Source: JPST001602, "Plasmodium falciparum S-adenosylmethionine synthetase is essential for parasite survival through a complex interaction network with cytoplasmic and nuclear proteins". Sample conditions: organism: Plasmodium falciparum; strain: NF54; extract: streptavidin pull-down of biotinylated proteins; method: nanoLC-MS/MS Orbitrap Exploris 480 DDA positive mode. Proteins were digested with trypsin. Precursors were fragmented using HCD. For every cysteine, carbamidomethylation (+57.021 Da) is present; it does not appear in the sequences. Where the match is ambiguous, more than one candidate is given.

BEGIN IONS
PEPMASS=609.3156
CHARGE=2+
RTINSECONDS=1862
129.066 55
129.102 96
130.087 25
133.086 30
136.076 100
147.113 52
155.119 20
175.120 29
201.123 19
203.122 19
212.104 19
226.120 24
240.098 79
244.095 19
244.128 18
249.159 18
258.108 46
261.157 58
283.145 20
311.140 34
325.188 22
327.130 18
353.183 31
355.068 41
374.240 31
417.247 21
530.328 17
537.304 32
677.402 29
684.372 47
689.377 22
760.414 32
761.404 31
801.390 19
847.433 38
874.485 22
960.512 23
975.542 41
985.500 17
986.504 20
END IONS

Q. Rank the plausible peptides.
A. EQLYFYLNK
P(correct): 99%

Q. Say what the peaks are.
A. y1-H2O = 129.102 | y1-NH3 = 130.087 | imm. Y = 136.076 | y1 = 147.113 | b2-H2O = 240.098 | y2-NH3 = 244.128 | b2 = 258.108 | y2 = 261.157 | internal-YF-CO = 283.145 | internal-YF = 311.140 | b3-H2O = 353.183 | y3 = 374.240 | y4 = 537.304 | y5 = 684.372 | y6 = 847.433 | y7 = 960.512